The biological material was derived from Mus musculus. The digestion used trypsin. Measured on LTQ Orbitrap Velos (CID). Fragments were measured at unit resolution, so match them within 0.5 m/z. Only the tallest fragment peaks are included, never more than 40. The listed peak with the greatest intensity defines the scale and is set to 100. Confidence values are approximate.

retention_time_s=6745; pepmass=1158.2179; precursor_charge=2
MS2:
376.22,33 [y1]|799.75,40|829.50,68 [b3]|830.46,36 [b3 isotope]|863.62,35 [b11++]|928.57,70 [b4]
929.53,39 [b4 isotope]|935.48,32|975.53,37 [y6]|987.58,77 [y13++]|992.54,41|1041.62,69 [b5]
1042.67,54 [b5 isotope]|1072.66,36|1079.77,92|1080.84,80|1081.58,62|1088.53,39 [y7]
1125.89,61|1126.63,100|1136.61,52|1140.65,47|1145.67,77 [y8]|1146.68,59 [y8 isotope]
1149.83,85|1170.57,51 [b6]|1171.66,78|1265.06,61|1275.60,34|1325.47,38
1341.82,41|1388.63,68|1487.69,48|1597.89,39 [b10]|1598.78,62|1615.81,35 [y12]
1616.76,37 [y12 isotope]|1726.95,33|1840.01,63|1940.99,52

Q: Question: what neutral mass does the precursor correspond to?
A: That works out to 2314.421 Da: (m/z − 1.00728) × 2.

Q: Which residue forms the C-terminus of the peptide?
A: Lysine (K)

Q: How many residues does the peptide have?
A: The peptide has 14 residues.

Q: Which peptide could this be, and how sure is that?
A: (tmt)-LK(tmt)EVLEGLQEQLTK(tmt) - high, 99%

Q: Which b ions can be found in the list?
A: b3, b4, b5, b6, b10 and b11.